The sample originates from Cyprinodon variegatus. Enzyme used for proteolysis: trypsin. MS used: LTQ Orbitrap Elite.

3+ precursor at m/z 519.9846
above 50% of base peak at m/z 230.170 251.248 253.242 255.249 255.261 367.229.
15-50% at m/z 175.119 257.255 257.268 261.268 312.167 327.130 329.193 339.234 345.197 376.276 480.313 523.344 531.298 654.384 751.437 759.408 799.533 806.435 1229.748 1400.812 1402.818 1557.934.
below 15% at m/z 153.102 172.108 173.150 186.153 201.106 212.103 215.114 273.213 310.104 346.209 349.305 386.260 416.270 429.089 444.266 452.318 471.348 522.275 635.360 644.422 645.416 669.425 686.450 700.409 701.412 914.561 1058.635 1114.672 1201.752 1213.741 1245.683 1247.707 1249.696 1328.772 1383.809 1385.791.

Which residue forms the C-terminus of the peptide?
Arginine, symbol R.

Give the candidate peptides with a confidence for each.
[+229.1629]-DVSLDIK[+229.1629]PGR
ID confidence: very high, 99%

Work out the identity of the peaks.
tag ion 230.170, prec 1557.934, y5 799.533, b5 759.408, y3 329.193, b1 345.197, b7 1229.748, y3-17 312.167, y1 175.119, b3 531.298, y9 1213.741, y8 1114.672, a7 1201.752, b2 444.266, y4 686.450, y6 914.561, a2 416.270, y2-17 215.114, y4-17 669.425

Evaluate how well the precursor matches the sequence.
Calculation gives m/z 519.9837, hence an error of +1.8 ppm.

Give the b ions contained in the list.
b1, b2, b3, b5 and b7.